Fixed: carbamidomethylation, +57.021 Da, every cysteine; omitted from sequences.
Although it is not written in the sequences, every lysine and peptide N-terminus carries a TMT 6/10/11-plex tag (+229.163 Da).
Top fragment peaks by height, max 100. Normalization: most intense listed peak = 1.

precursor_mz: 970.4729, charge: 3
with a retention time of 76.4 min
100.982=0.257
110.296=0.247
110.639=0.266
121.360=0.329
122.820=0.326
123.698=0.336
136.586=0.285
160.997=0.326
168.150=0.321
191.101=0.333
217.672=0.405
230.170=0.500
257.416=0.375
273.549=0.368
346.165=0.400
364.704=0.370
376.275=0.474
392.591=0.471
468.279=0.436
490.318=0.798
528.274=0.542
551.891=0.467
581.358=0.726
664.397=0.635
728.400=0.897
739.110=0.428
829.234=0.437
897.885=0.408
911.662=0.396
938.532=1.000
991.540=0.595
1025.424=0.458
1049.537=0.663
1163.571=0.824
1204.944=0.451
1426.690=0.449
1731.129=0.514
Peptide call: THIM[Oxidation]PTEFSSCPLNSDEEVNK [90%]
Molecular formula: C118[13C]8H199N29[15N]2O43S2 | Calculated monoisotopic mass: 2908.3989 Da | Precursor error: -0.7 ppm | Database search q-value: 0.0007 | Source protein: Chromosome 11 open reading frame 54 (CD1H11orf54, A0ABI7XIT2) | Observed mass: 2908.397 Da | Residues the ladder does not order: T1-H2, P5-E7, F8-L13, S15-V19
Assigned peaks:
ion	m/z
y1	376.275
y2	490.318
y7	1049.537
y8	1163.571
b2	468.279
b3	581.358
b4	728.400
b4++	364.704
b7++	528.274
b4-CH4SO	664.397
b7-CH4SO	991.540
whole tag	230.170

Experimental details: Material from Felis catus was analysed. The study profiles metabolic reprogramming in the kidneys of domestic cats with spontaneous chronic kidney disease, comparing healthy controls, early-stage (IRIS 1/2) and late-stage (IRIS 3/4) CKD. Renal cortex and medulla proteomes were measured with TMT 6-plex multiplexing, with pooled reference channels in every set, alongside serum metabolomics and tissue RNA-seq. Experimental condition: material: kidney medulla. The proteins had been digested by trypsin. These spectra were measured on Orbitrap Fusion Lumos.